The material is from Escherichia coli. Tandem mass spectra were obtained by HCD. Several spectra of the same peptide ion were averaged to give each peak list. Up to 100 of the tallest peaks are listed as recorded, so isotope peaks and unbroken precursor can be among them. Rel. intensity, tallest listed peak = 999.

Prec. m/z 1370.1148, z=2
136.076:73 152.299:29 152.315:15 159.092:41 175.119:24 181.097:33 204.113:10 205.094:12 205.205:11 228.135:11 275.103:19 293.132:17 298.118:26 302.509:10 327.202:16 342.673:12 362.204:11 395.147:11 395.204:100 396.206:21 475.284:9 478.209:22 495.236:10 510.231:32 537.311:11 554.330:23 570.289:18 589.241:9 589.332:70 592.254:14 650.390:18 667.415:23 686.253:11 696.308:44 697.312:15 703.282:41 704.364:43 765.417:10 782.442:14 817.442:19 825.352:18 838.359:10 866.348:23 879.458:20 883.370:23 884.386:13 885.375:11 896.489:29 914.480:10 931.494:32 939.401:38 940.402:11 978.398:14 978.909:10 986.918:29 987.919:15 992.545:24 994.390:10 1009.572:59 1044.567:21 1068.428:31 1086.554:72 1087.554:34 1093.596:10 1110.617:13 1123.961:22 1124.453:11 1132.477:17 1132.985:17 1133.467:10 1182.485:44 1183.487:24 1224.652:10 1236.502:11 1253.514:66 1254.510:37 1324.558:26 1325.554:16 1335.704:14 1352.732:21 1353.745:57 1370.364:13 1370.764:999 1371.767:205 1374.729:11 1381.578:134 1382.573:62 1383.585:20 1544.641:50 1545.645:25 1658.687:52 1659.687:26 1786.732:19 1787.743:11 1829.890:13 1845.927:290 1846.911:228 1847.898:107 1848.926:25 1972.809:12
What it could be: {"IYAKYQWQNYGAANENEWDGYR": "99%"}
Molecular formula: C125H167N33O38; Monoisotopic mass: 2738.2150 Da; Backbone bonds with an ion: 16 of 21; Order taken from the database: I1-K4, Y5-Q6, G20-Y21
Peak labels: 136.076 [imm(Y)] | 159.092 [imm(W)] | 175.119 [y1+] | 395.204 [y3+] | 396.206 [y3+ 13C] | 478.209 [int(YQW)] | 510.231 [y4+] | 592.254 [int(WQNY)] | 696.308 [y5+] | 697.312 [y5+ 13C] | 825.352 [y6+] | 885.375 [y15-NH3++] | 939.401 [y7+] | 940.402 [y7+ 13C] | 978.398 [y16-NH3++] | 978.909 [y16-NH3++ 13C] | 986.918 [y16++] | 1068.428 [y8+] | 1123.961 [y18-NH3++] | 1124.453 [y18-NH3++ 13C] | 1132.477 [y18++] | 1132.985 [y18++ 13C] | 1182.485 [y9+] | 1183.487 [y9+ 13C] | 1236.502 [y10-NH3+] | 1253.514 [y10+] | 1254.510 [y10+ 13C] | 1324.558 [y11+] | 1325.554 [y11+ 13C] | 1381.578 [y12+] | 1382.573 [y12+ 13C] | 1383.585 [y12+ 13C2] | 1544.641 [y13+] | 1545.645 [y13+ 13C] | 1658.687 [y14+] | 1659.687 [y14+ 13C] | 1786.732 [y15+] | 1787.743 [y15+ 13C] | 1972.809 [y16+]